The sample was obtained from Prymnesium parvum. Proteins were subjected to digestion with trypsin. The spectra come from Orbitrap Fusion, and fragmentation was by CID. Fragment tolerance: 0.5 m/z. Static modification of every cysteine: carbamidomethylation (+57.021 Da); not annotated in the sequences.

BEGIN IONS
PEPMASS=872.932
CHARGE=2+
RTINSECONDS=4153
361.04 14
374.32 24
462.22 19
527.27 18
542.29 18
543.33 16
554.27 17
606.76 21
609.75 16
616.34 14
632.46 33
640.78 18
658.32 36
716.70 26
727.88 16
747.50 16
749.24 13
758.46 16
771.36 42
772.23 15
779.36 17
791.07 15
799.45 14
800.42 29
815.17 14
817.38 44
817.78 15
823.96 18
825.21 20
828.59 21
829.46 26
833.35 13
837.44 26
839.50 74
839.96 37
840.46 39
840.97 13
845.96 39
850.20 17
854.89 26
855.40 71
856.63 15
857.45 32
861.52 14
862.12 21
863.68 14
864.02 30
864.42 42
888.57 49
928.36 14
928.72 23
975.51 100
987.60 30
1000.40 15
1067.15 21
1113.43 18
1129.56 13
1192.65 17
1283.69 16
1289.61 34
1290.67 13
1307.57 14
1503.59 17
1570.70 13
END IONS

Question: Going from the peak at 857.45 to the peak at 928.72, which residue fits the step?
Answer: The step is 71.27; alanine (A) has residue mass 71.04 and matches it.

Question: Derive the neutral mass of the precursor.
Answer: Taking the proton mass 1.00728 off the m/z and then multiplying by 2 gives 1743.849 Da.

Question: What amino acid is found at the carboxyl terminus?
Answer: Arginine, written R.

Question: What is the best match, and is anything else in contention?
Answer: IQDVCAAVAGQGITEGR
Confidence: 0.99
Competing matches: none

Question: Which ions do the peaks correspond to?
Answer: b8-H2O (839.50) | y9 (888.57) | y8 (817.38) | p-H2O^2 (864.42) | y13 (1289.61) | y6 (632.46) | b8 (857.45) | y10 (987.60) | y8-NH3 (800.42) | b9 (928.72) | y4 (462.22) | b11 (1113.43) | y15 (1503.59) | b13 (1283.69) | b7 (758.46) | b5 (616.34) | y8-H2O (799.45) | y3 (361.04) | y13 iso1 (1290.67) | b16 (1570.70) | y12 (1129.56)

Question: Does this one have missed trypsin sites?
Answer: Missed sites: 0.

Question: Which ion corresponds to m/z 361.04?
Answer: The peak at m/z 361.04 is assigned to y3, which represents the last 3 residues (EGR), charge 1+.

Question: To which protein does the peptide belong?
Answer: Replication protein A C-terminal domain-containing protein (AB1Y20_019355, A0AB34JUT8), residues 264 to 280.

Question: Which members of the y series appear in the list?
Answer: y3, y4, y6, y8, y9, y10, y12, y13 and y15.